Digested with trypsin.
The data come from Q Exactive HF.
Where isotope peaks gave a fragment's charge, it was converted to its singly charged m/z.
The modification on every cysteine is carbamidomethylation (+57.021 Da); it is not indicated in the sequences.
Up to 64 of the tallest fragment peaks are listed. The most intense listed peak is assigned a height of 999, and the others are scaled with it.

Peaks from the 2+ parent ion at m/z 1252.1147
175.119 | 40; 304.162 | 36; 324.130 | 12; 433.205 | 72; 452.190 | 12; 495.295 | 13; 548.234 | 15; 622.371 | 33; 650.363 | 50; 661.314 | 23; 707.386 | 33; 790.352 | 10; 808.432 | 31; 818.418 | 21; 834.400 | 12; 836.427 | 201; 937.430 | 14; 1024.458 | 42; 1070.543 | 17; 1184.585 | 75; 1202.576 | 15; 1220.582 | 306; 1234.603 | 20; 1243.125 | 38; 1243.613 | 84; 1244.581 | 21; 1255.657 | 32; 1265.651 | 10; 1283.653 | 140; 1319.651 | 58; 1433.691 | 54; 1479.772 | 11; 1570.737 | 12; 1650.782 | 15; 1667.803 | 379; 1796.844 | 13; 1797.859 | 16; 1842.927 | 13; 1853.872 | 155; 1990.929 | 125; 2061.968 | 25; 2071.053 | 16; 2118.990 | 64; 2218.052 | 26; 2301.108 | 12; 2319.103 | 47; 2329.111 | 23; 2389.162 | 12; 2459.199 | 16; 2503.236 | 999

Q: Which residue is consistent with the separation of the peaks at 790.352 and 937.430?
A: Observed difference: 147.078. Matching residue: phenylalanine (F). Residue mass: 147.068.

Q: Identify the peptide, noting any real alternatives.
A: LATVGAHGEPHNVPVSFEIDEER, almost certain, 99%

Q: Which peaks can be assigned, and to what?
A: y1 at 175.119 | y2 at 304.162 | int HGE at 324.130 | y3 at 433.205 | b6-H2O at 495.295 | y4 at 548.234 | a7 at 622.371 | b7 at 650.363 | y5 at 661.314 | b8 at 707.386 | y6 at 790.352 | a9 at 808.432 | b9-H2O at 818.418 | y14(2+) at 834.400 | b9 at 836.427 | y7 at 937.430 | y8 at 1024.458 | b11 at 1070.543 | b12 at 1184.585 | y10-H2O at 1202.576 | y10 at 1220.582 | p-NH3(2+) at 1243.613 | a13 at 1255.657 | b13-H2O at 1265.651 | b13 at 1283.653 | y11 at 1319.651 | y12 at 1433.691 | b15 at 1479.772 | y14-NH3 at 1650.782 | y14 at 1667.803 | y15 at 1796.844 | y15 13C at 1797.859 | b18 at 1842.927 | y16 at 1853.872 | y17 at 1990.929 | y18 at 2061.968 | y19 at 2118.990 | y20 at 2218.052 | y21-H2O at 2301.108 | y21 at 2319.103 | b22 at 2329.111 | p at 2503.236

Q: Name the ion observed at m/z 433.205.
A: It is y3 at m/z 433.205: the last 3 residues (EER), charge 1+.

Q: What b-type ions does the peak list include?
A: b7, b8, b9, b11, b12, b13, b15, b18 and b22.

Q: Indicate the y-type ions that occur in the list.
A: y1, y2, y3, y4, y5, y6, y7, y8, y10, y11, y12, y14, y15, y16, y17, y18, y19, y20 and y21.